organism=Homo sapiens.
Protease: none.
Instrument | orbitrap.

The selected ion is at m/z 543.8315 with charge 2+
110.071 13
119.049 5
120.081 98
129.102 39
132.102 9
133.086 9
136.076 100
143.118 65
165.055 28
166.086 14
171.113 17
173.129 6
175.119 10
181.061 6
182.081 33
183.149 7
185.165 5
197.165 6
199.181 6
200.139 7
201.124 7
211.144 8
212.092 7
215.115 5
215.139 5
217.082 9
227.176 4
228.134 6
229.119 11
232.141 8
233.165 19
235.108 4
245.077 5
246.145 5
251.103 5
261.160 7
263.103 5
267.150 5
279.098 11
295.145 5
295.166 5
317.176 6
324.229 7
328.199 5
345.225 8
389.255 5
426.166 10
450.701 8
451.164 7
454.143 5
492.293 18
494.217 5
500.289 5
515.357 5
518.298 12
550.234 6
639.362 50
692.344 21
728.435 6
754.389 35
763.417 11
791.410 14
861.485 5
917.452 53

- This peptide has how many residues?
  It contains 9 residues.

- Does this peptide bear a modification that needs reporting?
  No reportable modification.

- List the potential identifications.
  FLKEPILNI
Certainty: 99%
Lower-ranked matches: none

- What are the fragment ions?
  120.08 = imm(F), 132.10 = y1, 228.13 = y2-H2O, 229.12 = y2-NH3, 233.17 = a2, 246.15 = y2, 261.16 = b2, 389.26 = b3, 500.29 = b4-H2O, 518.30 = b4, 728.44 = b6
Apparently also in the isolation window: AVYDFFIGR, charge 2, m/z 544.28; its peaks: 171.11 = b2, 175.12 = y1, 232.14 = y2, 345.23 = y3, 492.29 = y4, 639.36 = y5, 754.39 = y6, 917.45 = y7